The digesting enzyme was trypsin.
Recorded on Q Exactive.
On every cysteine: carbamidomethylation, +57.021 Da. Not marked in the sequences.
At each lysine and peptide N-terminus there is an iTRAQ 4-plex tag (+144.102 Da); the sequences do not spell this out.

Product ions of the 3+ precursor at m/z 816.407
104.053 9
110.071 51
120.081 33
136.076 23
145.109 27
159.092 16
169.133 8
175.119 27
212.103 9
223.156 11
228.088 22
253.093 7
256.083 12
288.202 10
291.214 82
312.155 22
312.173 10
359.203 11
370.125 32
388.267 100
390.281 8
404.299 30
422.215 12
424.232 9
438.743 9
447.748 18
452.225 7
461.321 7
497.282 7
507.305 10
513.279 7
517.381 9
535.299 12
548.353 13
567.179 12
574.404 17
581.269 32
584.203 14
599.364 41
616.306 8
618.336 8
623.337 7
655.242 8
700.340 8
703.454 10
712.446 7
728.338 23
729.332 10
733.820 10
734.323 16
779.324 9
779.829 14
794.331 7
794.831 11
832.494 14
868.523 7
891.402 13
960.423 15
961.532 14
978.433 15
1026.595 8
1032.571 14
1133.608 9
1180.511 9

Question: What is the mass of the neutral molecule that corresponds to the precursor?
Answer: Mass (neutral) 2446.199 Da, computed as (m/z − 1.00728) × 3.

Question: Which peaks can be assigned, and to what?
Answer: imm. M (104.053), imm. H (110.071), imm. F (120.081), imm. Y (136.076), intact tag (145.109), internal PN (212.103), y1 (291.214), y2 (388.267), a3 (424.232), b3 (452.225), b4 (581.269), y4 (599.364), a5 (700.340), y5 (712.446), b5 (728.338), b6 (891.402), b7-H2O (960.423), b7 (978.433), b9 (1180.511)

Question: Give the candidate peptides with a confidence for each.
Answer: GSYEFYSMAVDGFHIPNPK
How sure: 90%
Also possible: none found

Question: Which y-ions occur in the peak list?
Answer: y1, y2, y4 and y5.

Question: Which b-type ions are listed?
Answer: b3, b4, b5, b6, b7 and b9.